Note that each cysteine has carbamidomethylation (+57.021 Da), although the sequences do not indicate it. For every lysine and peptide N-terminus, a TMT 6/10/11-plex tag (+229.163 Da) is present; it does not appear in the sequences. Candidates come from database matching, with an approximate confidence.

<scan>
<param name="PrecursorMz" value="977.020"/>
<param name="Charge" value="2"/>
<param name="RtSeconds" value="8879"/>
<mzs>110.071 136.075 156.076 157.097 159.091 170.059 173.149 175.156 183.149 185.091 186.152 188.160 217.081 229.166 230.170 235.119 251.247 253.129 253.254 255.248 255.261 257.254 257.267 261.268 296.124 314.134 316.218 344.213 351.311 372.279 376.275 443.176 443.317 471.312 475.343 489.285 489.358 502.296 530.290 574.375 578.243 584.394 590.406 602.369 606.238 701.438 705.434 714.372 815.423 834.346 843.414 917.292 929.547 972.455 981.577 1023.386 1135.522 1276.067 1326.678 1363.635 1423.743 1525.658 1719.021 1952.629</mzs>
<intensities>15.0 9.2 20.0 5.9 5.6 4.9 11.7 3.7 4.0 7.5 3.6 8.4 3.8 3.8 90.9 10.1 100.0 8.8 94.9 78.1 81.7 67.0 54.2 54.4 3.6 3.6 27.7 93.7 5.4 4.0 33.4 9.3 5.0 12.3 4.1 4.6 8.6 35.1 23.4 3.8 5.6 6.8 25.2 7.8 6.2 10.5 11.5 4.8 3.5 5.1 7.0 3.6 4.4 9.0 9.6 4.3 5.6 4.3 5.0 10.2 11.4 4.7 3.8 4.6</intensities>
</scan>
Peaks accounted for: y1 +K = 376.275, y2 +L = 489.358, y3 +T = 590.406, y4 +D = 705.434, y6 +YL = 981.577, y9 +SEE = 1326.678, y10 +P = 1423.743, b1 +N = 344.213, b2 +W = 530.290, b4 +PS = 714.372, b5 +E = 843.414, b6 +E = 972.455, b7 +Y = 1135.522, b9 +LD = 1363.635, a1 = 316.218, a2 = 502.296, a5 = 815.423, internal-PSE-H2O = 296.124, internal-PSE = 314.134, internal-PSEE = 443.176, internal-PSEEY = 606.238, Imm-Y = 136.075, Imm-W = 159.091, tag ion = 230.170
Candidates, best first: {"NWPSEEYLDTLK": 0.99}
Formula: C84[13C]8H139N17[15N]2O27
Theoretical neutral mass: 1952.0297 Da
Intensity explained: 38%
Bonds covered: 11 of 11
Protein: Uncharacterized protein (MGAL_10B019218, A0A8B6FS62)
Position in protein: 34-45
Precursor neutral mass: 1952.025 Da
Residues the ladder does not order: none

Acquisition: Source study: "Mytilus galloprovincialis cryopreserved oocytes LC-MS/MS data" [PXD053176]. Sample from Mytilus galloprovincialis. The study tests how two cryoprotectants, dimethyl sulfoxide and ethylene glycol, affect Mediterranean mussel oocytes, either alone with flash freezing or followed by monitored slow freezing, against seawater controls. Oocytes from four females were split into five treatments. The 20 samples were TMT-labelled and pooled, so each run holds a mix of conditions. The sample: material: oocytes; multiplexed conditions: seawater control, DMSO 1.5 M, ethylene glycol 1.5 M, each cryoprotectant with flash freezing or monitored slow freezing; fraction: 5. Digestion enzyme: trypsin. The instrument used was LTQ Orbitrap Elite.